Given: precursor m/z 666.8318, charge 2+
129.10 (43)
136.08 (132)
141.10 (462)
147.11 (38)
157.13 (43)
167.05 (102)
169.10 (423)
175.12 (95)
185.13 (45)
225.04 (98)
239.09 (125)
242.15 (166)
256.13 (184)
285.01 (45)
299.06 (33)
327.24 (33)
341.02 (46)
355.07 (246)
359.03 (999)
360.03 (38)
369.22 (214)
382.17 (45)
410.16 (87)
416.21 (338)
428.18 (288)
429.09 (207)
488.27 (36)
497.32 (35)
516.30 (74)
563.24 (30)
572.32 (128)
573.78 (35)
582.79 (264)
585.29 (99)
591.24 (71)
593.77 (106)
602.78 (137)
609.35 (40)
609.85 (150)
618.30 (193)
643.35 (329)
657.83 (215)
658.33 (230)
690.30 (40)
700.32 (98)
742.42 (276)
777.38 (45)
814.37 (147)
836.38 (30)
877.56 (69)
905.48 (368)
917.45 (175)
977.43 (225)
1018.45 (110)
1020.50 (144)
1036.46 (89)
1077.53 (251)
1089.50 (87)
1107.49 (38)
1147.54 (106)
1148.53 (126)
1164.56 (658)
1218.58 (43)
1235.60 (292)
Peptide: PASGDYVARPGDK, secure
Formula: C57H89N17O20
Precursor mass error: +1.6 ppm
Backbone bonds with an ion: 10 of 12
Protein match: SAGA-associated factor 29 (SGF29, Q96ES7)
Taxon: Homo sapiens
What each peak is: 129.10 (y1-H2O) | 136.08 (imm(Y)) | 141.10 (a2) | 147.11 (y1) | 169.10 (b2) | 256.13 (b3) | 410.16 (b5-H2O) | 416.21 (y4) | 428.18 (b5) | 563.24 (a6) | 572.32 (y5) | 573.78 (y11-H2O++) | 582.79 (y11++) | 591.24 (b6) | 593.77 (b12++) | 618.30 (y12++) | 643.35 (y6) | 657.83 (p-H2O++) | 658.33 (p-H2O++ isotope) | 690.30 (b7) | 742.42 (y7) | 905.48 (y8) | 917.45 (b9) | 1020.50 (y9) | 1077.53 (y10) | 1147.54 (y11-NH3) | 1148.53 (y11-NH3 isotope) | 1164.56 (y11) | 1218.58 (y12-NH3) | 1235.60 (y12)

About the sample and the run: The material is from Homo sapiens. The spectra were recorded with HCD fragmentation.